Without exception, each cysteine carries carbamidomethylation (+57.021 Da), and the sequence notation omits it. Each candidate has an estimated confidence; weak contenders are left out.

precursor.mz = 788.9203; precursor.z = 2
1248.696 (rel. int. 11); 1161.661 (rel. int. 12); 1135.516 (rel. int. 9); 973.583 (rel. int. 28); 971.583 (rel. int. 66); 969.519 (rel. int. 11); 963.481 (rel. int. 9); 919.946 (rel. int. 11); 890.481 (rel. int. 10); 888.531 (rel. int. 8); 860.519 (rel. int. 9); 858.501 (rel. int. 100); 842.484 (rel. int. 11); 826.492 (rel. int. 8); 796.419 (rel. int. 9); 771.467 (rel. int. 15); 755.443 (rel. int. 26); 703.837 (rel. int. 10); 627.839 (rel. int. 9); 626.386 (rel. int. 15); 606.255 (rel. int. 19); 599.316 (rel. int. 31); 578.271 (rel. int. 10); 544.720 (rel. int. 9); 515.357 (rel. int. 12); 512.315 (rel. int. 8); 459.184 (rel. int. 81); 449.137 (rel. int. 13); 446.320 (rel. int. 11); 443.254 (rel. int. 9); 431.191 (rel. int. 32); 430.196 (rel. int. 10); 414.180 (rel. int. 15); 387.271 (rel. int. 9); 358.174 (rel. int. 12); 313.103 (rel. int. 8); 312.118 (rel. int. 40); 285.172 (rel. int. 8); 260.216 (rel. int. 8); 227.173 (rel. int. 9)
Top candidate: (pyro)-QAEFFLSQQAALLK
Confidence in the match: probable
Competing matches: none close
Theoretical neutral mass: 1575.8297 Da
Explained intensity: 54%
From protein: Anaphase-promoting complex subunit 5 (Anapc5, Q8BTZ4)
Protein positions: 196-209
Precursor neutral mass: 1575.826 Da
Peak annotations:
* 858.501 = y8
* 459.184 = b4
* 971.583 = y9
* 312.118 = b3
* 431.191 = a4
* 606.255 = b5
* 626.386 = y6-NH3
* 771.467 = y7
* 515.357 = y5
* 1248.696 = y11-NH3
* 227.173 = int. LL

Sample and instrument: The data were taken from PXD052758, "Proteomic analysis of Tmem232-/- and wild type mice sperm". Sample source (organism): Mus musculus. Sample details: material: sperm from caudal epididymis; time: 8 weeks old; multiplexed genotypes: Tmem232 knockout and wild type. Protease: trypsin. The instrument in this experiment was timsTOF Pro. The software merged each recognised isotope cluster into one peak at charge 1.